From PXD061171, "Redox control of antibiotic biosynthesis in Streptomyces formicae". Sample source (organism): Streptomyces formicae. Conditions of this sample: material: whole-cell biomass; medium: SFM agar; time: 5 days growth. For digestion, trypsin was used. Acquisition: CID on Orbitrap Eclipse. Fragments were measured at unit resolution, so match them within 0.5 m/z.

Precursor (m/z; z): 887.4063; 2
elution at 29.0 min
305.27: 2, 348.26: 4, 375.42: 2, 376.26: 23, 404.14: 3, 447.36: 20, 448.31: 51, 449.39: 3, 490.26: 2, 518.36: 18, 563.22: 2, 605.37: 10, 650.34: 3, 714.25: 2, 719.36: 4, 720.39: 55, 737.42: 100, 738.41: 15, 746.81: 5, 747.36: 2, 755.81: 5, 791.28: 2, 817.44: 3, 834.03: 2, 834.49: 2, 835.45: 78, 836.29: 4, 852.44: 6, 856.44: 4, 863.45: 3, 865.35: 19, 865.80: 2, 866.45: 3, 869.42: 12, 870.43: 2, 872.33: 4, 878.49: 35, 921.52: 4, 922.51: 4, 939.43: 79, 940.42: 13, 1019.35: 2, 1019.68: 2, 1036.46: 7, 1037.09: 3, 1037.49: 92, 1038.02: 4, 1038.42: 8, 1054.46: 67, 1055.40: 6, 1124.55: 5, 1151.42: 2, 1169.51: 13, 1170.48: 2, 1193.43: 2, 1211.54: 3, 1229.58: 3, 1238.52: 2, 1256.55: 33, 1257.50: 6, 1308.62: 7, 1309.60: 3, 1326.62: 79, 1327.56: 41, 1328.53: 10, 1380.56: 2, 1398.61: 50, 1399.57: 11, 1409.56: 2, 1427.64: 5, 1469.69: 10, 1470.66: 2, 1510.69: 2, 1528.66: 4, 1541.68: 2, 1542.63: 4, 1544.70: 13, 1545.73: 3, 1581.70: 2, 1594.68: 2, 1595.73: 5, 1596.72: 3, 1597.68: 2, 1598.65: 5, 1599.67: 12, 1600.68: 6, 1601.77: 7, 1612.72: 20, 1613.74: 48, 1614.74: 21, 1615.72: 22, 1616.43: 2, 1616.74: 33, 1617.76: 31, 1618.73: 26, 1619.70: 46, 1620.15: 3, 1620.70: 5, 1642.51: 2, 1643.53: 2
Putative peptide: [+304.2071]-AAASDDSDSSDTTAR (prob. 99%)
Mods: a TMTpro tag on the N-terminus
Error: -0.3 ppm
Share of listed intensity explained: 70%
Bond coverage: 14 of 14
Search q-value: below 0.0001
Protein match: Conserved membrane protein in copper uptake, YcnI (KY5_3980, A0A291QBQ3)
Protein positions: 199-213
Species: Streptomyces formicae
Measured neutral mass: 1772.798 Da
Residues the ladder does not order: none
Fragment matches: y(4) 448.31, y(5) 563.22, y(6) 650.34, y(7) 737.42, y(8) 852.44, y(9) 939.43, y(10) 1054.46, y(11) 1169.51, y(12) 1256.55, y(13) 1327.56, y(14) 1398.61, b(1) 376.26, b(2) 447.36, b(3) 518.36, b(4) 605.37, b(5) 720.39, b(6) 835.45, b(7) 922.51, b(8) 1037.49, b(9) 1124.55, b(10) 1211.54, b(11) 1326.62, b(12) 1427.64, b(13) 1528.66, b(14) 1599.67, y(7)-H2O 719.36, y(8)-H2O 834.49, y(10)-H2O 1036.46, y(11)-H2O 1151.42, y(12)-H2O 1238.52, y(14)-H2O 1380.56, b(6)-H2O 817.44, b(11)-H2O 1308.62, b(12)-H2O 1409.56, b(13)-H2O 1510.69, b(14)-H2O 1581.70, a(1) 348.26, a(3) 490.26, precursor-H2O^2 878.49, y(4) isotope 449.39, y(7) isotope 738.41, b(6) isotope 836.29, y(9) isotope 940.42, y(10) isotope 1055.40, y(11) isotope 1170.48, y(12) isotope 1257.50, y(13) isotope 1328.53, y(14) isotope 1399.57, b(14) isotope 1600.68